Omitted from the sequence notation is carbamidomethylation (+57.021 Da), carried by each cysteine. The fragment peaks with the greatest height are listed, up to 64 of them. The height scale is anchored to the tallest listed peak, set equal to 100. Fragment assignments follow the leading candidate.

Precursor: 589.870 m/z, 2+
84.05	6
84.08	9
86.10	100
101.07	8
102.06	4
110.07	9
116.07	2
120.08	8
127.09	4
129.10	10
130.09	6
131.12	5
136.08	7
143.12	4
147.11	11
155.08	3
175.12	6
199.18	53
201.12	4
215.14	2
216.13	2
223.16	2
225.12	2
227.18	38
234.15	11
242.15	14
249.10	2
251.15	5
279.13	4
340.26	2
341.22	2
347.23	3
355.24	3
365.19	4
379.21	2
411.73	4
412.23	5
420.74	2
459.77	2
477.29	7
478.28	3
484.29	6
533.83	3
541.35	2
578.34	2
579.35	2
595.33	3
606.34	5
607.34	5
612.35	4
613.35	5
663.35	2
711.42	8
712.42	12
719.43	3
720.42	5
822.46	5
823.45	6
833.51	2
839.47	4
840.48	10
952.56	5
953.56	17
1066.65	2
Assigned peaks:
86.10  immonium L/I
199.18  a2
227.18  b2
242.15  internal-LQ
234.15  y2
147.11  y1
129.10  y1-H2O
110.07  immonium H
84.08  immonium K-NH3
711.42  y6
101.07  immonium Q
484.29  y4
130.09  y1-NH3
84.05  immonium Q-NH3
251.15  internal-HI
952.56  y8
201.12  internal-IS
612.35  y5
839.47  y7
365.19  internal-VQH
347.23  y3
478.28  internal-VQHI
355.24  internal-LLQ
223.16  internal-HI-CO
379.21  internal-QHI
341.22  internal-LQV
340.26  b3
216.13  y2-H2O
Likeliest peptide: LLLQVQHISK
Match confidence: 99%
Mods: none
Molecular formula: C54H95N15O14
Calculated monoisotopic mass: 1177.7183 Da
Backbone bonds with an ion: 8 of 9
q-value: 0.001

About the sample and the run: Experimental condition: material: dried whole insect powder. Digestion protease: trypsin. Mass spectrometer used: Q Exactive HF.